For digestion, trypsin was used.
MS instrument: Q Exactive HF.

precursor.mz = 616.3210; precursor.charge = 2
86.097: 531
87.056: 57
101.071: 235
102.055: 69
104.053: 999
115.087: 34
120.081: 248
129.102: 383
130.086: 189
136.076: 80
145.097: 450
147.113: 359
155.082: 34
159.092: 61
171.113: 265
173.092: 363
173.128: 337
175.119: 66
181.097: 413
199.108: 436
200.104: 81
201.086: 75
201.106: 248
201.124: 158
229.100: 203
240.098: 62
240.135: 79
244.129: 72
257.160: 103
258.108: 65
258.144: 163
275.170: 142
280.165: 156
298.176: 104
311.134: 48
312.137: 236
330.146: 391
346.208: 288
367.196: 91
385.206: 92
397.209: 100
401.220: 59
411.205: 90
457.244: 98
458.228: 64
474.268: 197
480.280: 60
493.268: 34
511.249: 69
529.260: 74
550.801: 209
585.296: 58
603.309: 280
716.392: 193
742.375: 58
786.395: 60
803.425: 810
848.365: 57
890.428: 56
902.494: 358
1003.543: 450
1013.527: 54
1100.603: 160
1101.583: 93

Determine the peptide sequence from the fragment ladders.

The precursor at m/z 616.3210 with charge 2+ has a neutral mass of 1230.627 Da.

Starting from water plus a proton (19.018), the y series reads from the C-terminus:
y1 147.113: +128.095 = K
y2 275.170: +128.057 = Q
y3 346.208: +71.038 = A
y4 474.268: +128.060 = Q
y5 603.309: +129.041 = E
y6 716.392: +113.083 = L/I
y7 803.425: +87.033 = S
y8 902.494: +99.069 = V
y9 1003.543: +101.049 = T
y10 1100.603: +97.060 = P
The last y ion falls 131.03 short of MH+, which corresponds to M

Starting from a proton (1.007), the b series reads from the N-terminus:
b2 229.100: +228.093 = tentatively D + L/I, or E + V, or M + P, or N + N, order unknown
b3 330.146: +101.046 = T

Assigned peptide MPTVSIEQAQK, theoretical mass 1230.628 Da. Telling L from I takes more than these masses.

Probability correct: 99%
Fragment assignments:
- imm L/I, 86.097
- imm Q, 101.071
- imm E, 102.055
- imm M, 104.053
- y1-H2O, 129.102
- y1-NH3, 130.086
- y1, 147.113
- internal-PT-CO, 171.113
- internal-TV-CO, 173.128
- internal-PT-H2O, 181.097
- internal-PT, 199.108
- internal-QA, 200.104
- a2, 201.106
- internal-TV, 201.124
- b2, 229.100
- internal-EQ-H2O, 240.098
- y2-H2O, 257.160
- internal-EQ, 258.108
- y2-NH3, 258.144
- y2, 275.170
- internal-PTV-H2O, 280.165
- internal-PTV, 298.176
- b3-H2O, 312.137
- b3, 330.146
- y3, 346.208
- internal-PTVS, 385.206
- b4-H2O, 411.205
- y4-NH3, 457.244
- internal-SIEQ, 458.228
- y4, 474.268
- y9-H2O++, 493.268
- y10++, 550.801
- y5-H2O, 585.296
- y5, 603.309
- y6, 716.392
- y7-NH3, 786.395
- y7, 803.425
- y8, 902.494
- y9, 1003.543
- y10, 1100.603